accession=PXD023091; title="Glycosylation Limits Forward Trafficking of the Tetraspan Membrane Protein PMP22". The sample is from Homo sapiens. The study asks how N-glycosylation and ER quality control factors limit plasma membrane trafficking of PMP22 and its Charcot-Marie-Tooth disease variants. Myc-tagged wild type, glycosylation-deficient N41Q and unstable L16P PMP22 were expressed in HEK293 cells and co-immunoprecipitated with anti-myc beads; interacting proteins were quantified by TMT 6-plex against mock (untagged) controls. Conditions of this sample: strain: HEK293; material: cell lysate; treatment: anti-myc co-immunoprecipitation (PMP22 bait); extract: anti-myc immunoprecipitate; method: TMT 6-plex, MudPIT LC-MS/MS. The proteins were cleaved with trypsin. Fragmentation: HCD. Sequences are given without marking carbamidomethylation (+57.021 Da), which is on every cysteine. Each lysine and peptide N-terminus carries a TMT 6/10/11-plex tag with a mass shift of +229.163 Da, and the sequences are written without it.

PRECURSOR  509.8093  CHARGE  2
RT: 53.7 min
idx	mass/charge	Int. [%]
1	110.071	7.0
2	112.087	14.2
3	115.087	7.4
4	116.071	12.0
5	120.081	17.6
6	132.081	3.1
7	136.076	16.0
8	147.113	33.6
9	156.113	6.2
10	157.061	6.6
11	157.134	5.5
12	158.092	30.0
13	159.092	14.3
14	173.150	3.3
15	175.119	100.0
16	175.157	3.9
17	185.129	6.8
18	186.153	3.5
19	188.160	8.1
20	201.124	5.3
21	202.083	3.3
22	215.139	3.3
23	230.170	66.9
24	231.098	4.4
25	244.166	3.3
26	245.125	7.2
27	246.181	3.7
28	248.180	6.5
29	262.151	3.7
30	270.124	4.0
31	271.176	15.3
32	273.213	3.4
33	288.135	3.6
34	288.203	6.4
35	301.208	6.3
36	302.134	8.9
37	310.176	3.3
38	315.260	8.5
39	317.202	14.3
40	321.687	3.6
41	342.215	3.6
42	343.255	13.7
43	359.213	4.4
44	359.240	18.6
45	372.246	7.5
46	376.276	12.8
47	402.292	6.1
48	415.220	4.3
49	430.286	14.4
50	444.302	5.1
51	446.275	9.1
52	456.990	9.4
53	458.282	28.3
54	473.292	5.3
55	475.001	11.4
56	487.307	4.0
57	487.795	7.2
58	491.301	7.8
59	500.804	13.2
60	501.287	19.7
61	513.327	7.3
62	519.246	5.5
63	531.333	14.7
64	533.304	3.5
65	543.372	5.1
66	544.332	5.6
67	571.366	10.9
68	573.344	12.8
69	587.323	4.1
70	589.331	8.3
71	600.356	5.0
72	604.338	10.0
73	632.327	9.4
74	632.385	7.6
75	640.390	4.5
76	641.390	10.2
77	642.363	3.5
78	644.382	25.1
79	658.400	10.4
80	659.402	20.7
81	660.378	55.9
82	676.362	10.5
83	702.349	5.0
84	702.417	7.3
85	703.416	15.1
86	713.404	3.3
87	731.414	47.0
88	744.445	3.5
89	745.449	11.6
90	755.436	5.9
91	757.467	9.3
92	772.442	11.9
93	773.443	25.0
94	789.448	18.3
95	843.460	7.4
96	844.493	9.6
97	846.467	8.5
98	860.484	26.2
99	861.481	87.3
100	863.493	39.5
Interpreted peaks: 175.119 is y1 | 230.170 is whole tag | 660.378 is b4 | 731.414 is b5 | 158.092 is y1-NH3 | 359.240 is y3 | 271.176 is y2-NH3 | 703.416 is a5 | 531.333 is b3 | 430.286 is b2 | 317.202 is b1 | 112.087 is imm(R-NH3) | 500.804 is parent-H2O++ | 844.493 is b6 | 302.134 is int TEA | 589.331 is y5 | 632.385 is a4 | 702.417 is y6 | 513.327 is b3-H2O | 288.203 is y2 | 402.292 is a2 | 415.220 is int ITEA | 342.215 is y3-NH3 | 642.363 is b4-H2O | 713.404 is b5-H2O
Peptide call: SITEALR
Assignment confidence: secure
Calculated monoisotopic mass: 1017.6021 Da
Explained intensity: 39%
Bond coverage: 6 of 6
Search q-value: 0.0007
Protein: Centriole and centriolar satellite protein OFD1 (OFD1, O75665)
Taxon: Homo sapiens
Measured neutral mass: 1017.604 Da
Order taken from the database: none